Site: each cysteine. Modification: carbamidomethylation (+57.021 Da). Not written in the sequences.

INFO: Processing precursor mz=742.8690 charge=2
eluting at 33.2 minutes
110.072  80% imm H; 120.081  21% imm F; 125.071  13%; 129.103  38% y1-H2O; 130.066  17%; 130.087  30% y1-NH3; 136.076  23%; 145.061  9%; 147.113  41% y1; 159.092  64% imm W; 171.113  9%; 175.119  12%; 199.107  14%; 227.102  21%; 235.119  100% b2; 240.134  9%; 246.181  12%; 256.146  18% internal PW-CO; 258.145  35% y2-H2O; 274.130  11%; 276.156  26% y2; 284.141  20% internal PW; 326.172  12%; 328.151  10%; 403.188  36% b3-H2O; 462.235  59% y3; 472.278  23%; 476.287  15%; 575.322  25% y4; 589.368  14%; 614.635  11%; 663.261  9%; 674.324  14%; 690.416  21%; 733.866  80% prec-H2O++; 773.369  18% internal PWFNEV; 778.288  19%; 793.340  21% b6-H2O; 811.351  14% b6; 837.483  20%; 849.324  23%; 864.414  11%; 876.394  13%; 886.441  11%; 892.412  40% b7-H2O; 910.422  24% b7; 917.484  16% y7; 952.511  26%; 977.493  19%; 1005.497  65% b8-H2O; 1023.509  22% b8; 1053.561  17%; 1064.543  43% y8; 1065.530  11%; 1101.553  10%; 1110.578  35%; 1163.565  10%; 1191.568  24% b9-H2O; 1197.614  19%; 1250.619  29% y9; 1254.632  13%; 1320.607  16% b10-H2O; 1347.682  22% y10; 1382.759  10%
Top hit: HPWFNEVIWEK
Confidence in the match: very high, 99%
Mods: none
Precursor error: -0.9 ppm
Explained intensity: 65%
Bonds covered: 9 of 10
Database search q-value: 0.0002
Protein match: cAMP-dependent protein kinase type 3 (TPK3, P05986)
Protein positions: 339-349
Neutral mass: 1483.723 Da
Cleavage: one end was not made by the enzyme

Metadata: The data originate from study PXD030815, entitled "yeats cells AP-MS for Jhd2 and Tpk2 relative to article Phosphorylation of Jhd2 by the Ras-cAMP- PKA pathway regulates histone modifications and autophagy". The specimen is from Saccharomyces cerevisiae. Sample conditions: material: affinity-purified protein complexes from cell lysate; medium: YPD rich medium; time: grown to OD600 1.0; extract: anti-FLAG or IgG bead affinity purification, on-bead trypsin digest. The peptides result from digestion with trypsin. Instrument: Q Exactive HF, HCD.